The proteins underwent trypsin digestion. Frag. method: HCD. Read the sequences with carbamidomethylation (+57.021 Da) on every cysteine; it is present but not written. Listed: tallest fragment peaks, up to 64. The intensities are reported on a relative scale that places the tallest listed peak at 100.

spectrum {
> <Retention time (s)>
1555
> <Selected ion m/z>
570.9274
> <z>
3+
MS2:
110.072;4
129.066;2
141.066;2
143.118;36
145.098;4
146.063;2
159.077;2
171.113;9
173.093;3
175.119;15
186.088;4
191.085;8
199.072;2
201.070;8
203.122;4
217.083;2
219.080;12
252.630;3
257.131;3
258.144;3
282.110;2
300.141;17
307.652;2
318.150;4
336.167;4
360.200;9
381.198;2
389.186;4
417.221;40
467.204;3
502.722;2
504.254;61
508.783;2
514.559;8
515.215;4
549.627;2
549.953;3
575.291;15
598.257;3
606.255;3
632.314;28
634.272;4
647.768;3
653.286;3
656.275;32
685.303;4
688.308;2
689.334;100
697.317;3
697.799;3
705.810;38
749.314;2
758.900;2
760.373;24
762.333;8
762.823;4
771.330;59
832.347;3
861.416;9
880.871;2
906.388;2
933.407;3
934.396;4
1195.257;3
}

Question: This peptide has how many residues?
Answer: The peptide is 20 residues long.

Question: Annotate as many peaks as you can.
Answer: 175.12 y1, 360.20 y4, 417.22 y5, 504.25 y6, 252.63 y6++, 575.29 y7, 632.31 y8, 689.33 y9, 760.37 y10, 861.42 y11, 697.32 y17++, 219.08 b2, 318.15 b3, 389.19 b4, 307.65 y8-H2O++, 336.17 y9-H2O++, 653.29 y16-NH3++, 688.31 y17-H2O++, 201.07 b2-H2O, 300.14 b3-H2O, 832.35 b9-H2O, 933.41 b10-H2O, 191.09 a2, 129.07 internal-AG, 141.07 internal-TG-H2O, 143.12 internal-VA-CO, 145.10 internal-AT-CO, 159.08 internal-TG, 171.11 internal-VA, 173.09 internal-AT, 186.09 internal-AGG, 199.07 internal-SE-H2O, 217.08 internal-SE, 258.14 internal-SVA

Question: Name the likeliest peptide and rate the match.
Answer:
1. MSVATGSSETAGGASGGGAR: 0.99

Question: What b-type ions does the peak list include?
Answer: b2, b3 and b4.

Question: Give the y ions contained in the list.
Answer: y1, y4, y5, y6, y7, y8, y9, y10, y11 and y17.

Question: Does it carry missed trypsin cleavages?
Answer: Missed cleavages: none.